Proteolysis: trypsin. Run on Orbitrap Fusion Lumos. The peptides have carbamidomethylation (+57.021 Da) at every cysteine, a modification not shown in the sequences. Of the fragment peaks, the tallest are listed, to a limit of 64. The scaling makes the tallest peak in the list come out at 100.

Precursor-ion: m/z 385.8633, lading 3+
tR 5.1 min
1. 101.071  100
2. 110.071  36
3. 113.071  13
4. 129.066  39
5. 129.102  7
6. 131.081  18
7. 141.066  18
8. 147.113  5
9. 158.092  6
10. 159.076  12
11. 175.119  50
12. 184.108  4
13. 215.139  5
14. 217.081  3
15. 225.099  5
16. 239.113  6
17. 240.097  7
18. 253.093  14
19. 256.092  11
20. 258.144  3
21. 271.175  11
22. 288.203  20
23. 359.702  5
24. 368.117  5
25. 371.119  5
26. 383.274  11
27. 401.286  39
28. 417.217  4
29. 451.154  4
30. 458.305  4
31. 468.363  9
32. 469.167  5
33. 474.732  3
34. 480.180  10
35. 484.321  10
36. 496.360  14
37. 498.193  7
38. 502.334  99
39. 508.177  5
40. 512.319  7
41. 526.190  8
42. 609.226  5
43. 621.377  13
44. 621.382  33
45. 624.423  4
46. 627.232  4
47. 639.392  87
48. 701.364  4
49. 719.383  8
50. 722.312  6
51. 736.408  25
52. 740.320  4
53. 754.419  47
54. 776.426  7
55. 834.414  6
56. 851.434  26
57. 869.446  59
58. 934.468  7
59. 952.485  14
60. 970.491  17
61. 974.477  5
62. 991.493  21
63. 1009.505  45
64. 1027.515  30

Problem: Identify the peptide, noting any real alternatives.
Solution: GAGTDDHTLIR
Match confidence: very high, 99%
Alternative assignments: none close

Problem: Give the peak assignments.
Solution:
mz,ion
101.071,a2
110.071,imm(H)
129.066,b2
131.081,int. GT-CO
141.066,int. GT-H2O
158.092,a3
159.076,int. GT
175.119,y1
215.139,int. TL
217.081,int. TD
225.099,int. DH-CO
239.113,int. HT
253.093,int. DH
271.175,y2-NH3
288.203,y2
368.117,int. DDH
383.274,y3-H2O
401.286,y3
469.167,int. TDDH
484.321,y4-H2O
502.334,y4
621.382,y5-H2O
639.392,y5
736.408,y6-H2O
754.419,y6
851.434,y7-H2O
869.446,y7
952.485,y8-H2O
970.491,y8
1009.505,y9-H2O
1027.515,y9

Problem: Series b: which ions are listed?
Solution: b2.

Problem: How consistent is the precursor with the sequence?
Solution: The mass error is +0.1 ppm, as the calculated m/z is 385.8633.

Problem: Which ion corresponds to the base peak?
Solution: The signal at m/z 101.071 is annotated a2: the first 2 residues (GA), charge 1+, minus CO.

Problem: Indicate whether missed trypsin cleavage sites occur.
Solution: Zero missed sites.